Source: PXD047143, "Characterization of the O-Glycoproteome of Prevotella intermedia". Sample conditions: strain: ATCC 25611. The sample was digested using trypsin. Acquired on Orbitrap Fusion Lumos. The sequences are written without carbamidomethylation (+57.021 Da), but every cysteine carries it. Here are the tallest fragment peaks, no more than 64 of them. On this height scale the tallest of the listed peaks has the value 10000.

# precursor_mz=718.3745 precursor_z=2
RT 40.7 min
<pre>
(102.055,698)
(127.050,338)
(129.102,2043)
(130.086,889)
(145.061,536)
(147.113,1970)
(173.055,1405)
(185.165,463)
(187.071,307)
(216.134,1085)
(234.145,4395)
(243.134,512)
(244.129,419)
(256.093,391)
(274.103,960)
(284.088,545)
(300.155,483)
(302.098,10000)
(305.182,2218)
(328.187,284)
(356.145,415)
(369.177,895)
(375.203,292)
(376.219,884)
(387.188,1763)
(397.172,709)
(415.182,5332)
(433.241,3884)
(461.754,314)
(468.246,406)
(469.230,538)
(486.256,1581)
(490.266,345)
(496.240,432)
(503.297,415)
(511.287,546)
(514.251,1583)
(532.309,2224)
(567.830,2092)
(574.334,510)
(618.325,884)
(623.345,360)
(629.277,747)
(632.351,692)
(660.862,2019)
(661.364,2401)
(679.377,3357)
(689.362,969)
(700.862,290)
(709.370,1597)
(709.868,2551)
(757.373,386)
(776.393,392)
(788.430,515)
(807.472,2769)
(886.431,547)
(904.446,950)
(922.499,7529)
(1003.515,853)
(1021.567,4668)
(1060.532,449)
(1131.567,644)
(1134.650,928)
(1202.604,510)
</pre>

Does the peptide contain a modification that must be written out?
Yes. The peptide carries the following: deamidation on N1.

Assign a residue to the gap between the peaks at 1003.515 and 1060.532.
Observed 57.017, residue mass 57.021, matched to glycine (G).

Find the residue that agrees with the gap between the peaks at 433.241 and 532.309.
Gap 99.068: valine (V), residue mass 99.068.

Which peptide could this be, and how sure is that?
N[Deamidated]GELVDKFVGAASK (confident, 99%)

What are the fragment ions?
302.098 (b3), 922.499 (y9), 415.182 (b4), 1021.567 (y10), 234.145 (y2), 433.241 (y5), 679.377 (y7), 807.472 (y8), 709.868 (precursor-NH3 2+), 661.364 (y7-H2O), 532.309 (y6), 305.182 (y3), 567.830 (y11 2+), 129.102 (y1-H2O), 660.862 (y13 2+), 147.113 (y1), 387.188 (a4), 709.370 (precursor-H2O 2+), 514.251 (b5), 486.256 (a5), 173.055 (b2), 216.134 (y2-H2O), 274.103 (a3), 904.446 (b8), 1134.650 (y11), 130.086 (y1-NH3), 376.219 (y4), 1003.515 (b9), 629.277 (b6), 397.172 (b4-H2O), 102.055 (imm. E), 632.351 (y12 2+), 1131.567 (b11), 886.431 (b8-H2O), 511.287 (y10 2+), 284.088 (b3-H2O), 145.061 (a2), 243.134 (int(EL)), 1202.604 (b12), 300.155 (int(GEL)), 1060.532 (b10), 496.240 (b5-H2O), 244.129 (int(DK)), 757.373 (b7), 623.345 (y12-H2O 2+), 490.266 (int(VDKF)), 461.754 (y9 2+), 187.071 (int(GE)), 375.203 (int(FVGA)), 328.187 (int(LVD))